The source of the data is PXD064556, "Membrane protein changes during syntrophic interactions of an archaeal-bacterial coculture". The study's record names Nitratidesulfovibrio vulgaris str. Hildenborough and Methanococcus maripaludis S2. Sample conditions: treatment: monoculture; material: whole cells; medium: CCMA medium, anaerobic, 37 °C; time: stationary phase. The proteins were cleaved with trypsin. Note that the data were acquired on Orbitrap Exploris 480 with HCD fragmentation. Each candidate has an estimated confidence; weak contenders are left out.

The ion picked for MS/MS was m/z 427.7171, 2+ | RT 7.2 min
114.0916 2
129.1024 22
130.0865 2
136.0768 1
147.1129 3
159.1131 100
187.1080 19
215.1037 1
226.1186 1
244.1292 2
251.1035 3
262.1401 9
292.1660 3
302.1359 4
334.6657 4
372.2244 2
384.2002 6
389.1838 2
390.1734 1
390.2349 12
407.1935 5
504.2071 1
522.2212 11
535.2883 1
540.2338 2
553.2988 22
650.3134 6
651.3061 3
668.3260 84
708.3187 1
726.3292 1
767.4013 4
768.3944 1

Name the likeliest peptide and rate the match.
SVDYKDK - 99%

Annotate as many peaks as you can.
129.1024 = y1-H2O, 130.0865 = y1-NH3, 136.0768 = immonium Y, 147.1129 = y1, 159.1131 = a2, 187.1080 = b2, 215.1037 = internal-VD, 244.1292 = y2-H2O, 262.1401 = y2, 292.1660 = internal-YK, 302.1359 = b3, 334.6657 = y5++, 372.2244 = y3-H2O, 384.2002 = y6++, 390.2349 = y3, 407.1935 = internal-DYK, 522.2212 = internal-DYKD, 535.2883 = y4-H2O, 553.2988 = y4, 650.3134 = y5-H2O, 668.3260 = y5, 708.3187 = b6, 767.4013 = y6